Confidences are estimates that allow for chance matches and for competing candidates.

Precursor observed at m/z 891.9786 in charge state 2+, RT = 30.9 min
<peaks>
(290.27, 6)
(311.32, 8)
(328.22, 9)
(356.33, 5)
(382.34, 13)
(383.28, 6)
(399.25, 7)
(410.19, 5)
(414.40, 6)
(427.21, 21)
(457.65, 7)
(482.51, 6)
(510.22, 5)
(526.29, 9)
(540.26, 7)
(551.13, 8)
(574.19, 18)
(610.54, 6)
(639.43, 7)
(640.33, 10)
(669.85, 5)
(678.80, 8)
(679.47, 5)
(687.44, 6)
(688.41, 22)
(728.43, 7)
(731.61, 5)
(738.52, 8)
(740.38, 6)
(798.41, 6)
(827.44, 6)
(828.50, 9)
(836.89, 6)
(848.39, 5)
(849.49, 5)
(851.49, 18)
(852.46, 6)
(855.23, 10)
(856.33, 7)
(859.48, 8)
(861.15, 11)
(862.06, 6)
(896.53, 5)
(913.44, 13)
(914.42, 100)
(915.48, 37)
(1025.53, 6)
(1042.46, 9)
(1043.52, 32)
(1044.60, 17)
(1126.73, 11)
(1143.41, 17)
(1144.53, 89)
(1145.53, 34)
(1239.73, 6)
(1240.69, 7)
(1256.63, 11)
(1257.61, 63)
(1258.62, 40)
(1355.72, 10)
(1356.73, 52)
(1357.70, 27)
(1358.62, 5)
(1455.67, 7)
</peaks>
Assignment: AGGAAVVITEPEHTK[+8.0142]ER[+10.0083] - secure
PTMs: a heavy SILAC label on K15 and a heavy SILAC label on R17; Precursor error: +2.0 ppm; Bond coverage: 8 of 16; From protein: Protein RCC2 (RCC2, Q9P258); Species: Homo sapiens; Order taken from the database: A1-A5, P11-E12, T14-R17
Labelled peaks: b5 at 328.22, a6 at 399.25, b6-NH3 at 410.19, b6 at 427.21, b7 at 526.29, y4 at 551.13, b8 at 639.43, y11-H2O++ at 669.85, y11++ at 678.80, y5 at 688.41, y12++ at 728.43, b9 at 740.38, b10-H2O at 851.49, y7-H2O at 896.53, y7 at 914.42, y7 iso1 at 915.48, y8-H2O at 1025.53, y8 at 1043.52, y8 iso1 at 1044.60, y9 at 1144.53, y9 iso1 at 1145.53, y10-H2O at 1239.73, y10-NH3 at 1240.69, y10 at 1257.61, y10 iso1 at 1258.62, y11 at 1356.73, y11 iso1 at 1357.70, y12 at 1455.67

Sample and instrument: Material from Homo sapiens was analysed. Proteins were subjected to digestion with trypsin. Acquisition details: instrument LTQ Orbitrap Velos, fragmentation CID. Fragment masses are of low resolution, good to about 0.5 m/z.